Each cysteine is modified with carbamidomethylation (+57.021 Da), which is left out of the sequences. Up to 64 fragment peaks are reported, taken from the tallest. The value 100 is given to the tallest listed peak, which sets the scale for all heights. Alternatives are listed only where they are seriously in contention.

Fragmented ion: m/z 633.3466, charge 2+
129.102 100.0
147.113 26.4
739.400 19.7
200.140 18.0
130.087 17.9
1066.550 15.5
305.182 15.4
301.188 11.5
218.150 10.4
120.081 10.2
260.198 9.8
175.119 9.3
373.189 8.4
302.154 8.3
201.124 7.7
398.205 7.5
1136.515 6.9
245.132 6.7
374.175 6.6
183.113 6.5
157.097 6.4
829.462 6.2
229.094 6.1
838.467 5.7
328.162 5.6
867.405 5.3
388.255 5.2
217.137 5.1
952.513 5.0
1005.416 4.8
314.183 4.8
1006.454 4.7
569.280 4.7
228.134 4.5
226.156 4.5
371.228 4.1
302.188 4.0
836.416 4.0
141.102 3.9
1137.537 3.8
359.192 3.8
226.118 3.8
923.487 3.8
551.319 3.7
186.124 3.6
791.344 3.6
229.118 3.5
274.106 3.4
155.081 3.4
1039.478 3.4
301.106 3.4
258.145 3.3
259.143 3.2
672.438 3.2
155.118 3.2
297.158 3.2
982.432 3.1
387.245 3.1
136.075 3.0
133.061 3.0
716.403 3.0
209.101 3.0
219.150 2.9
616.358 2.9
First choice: AKNNVSTFVSAK (very strong)
Modified residues: none | Molecular formula: C55H92N16O18 | Matched intensity: 56% | Bonds covered: 8 of 11 | Precursor neutral mass: 1264.679 Da
Fragment matches:
120.081,Imm-F
129.102,y1-H2O
130.087,y1-NH3
147.113,y1
183.113,b2-NH3
200.140,b2
201.124,y2-NH3
218.150,y2
258.145,internal-VSA
297.158,b3-NH3
305.182,y3
314.183,b3
328.162,internal-NNV
551.319,y5
739.400,y7
838.467,y8
952.513,y9
1066.550,y10

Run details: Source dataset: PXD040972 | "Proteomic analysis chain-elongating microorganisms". Recorded for this sample: organism: Clostridium kluyveri-dominated enrichment culture; material: cell pellet; medium: mineral medium. Peptides were produced with trypsin as the protease. Fragmentation by HCD; spectra measured on Q Exactive.